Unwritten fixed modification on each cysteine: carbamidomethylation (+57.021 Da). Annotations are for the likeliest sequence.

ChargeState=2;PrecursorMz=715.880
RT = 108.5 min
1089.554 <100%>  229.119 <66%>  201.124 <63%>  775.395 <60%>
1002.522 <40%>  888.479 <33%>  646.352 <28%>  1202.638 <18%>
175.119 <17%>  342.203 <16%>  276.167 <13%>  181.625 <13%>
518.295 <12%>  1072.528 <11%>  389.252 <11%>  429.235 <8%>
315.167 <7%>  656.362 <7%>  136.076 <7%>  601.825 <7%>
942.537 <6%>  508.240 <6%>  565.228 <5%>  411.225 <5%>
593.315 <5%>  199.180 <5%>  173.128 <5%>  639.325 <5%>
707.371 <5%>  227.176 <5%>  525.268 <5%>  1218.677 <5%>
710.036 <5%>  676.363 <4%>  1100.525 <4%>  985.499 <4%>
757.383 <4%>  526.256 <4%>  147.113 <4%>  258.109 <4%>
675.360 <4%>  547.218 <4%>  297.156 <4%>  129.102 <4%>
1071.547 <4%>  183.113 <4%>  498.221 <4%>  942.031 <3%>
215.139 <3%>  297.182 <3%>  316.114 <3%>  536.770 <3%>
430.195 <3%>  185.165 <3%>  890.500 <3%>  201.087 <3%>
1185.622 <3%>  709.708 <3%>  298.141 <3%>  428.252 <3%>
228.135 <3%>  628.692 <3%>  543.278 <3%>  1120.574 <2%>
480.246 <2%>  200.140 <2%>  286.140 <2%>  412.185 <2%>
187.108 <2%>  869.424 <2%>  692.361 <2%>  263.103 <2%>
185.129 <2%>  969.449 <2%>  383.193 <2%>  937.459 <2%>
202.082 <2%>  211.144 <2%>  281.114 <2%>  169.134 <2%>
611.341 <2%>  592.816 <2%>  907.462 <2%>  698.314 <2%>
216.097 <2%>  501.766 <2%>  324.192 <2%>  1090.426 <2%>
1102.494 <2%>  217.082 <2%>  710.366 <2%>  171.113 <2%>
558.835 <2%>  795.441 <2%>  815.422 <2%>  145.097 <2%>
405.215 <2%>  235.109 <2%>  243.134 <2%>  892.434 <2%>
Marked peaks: y1+ (175.119), y2+ (276.167), y3+ (389.252), y4+ (518.295), y5+ (646.352), y6+ (775.395), y7+ (888.479), y8+ (1002.522), y8++ (501.766), y9+ (1089.554), y10+ (1202.638), y10++ (601.825), b2+ (229.119), b3+ (342.203), b4+ (429.235), b5+ (543.278), b6+ (656.362), y6-H2O+ (757.383), y8-NH3+ (985.499), y9-H2O+ (1071.547), y9-NH3+ (1072.528), y9-NH3++ (536.770), y10-NH3+ (1185.622), y10-H2O++ (592.816), y10-NH3++ (593.315), b3-H2O+ (324.192), b4-H2O+ (411.225), b5-H2O+ (525.268), b5-NH3+ (526.256), a2+ (201.124), prec-NH3++ (707.371), int LL-CO (199.180), int NL-CO (200.140), int SN (202.082), int IT (215.139), int LL (227.176), int NL (228.135), int LE (243.134), int EQ (258.109), int LSN-H2O (297.156), int LSN (315.167), int LLSN (428.252)
Peptide: DLLSNLEQEITR (99%)
Share of listed intensity explained: 77% | Bonds covered: 10 of 11 | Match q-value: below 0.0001

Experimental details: The sample was taken from Cricetulus griseus. Recorded for this sample: strain: CHO-K1GS (non-antibody producing); material: cell pellet; medium: CD FortiCHO with 4 mM L-glutamine; treatment: cycloheximide before harvest; dose: 100 µg/ml for 5 min; time: 96 h (exponential phase). The proteins had been digested by trypsin. The instrument in this experiment was Orbitrap Eclipse; ions were fragmented by HCD.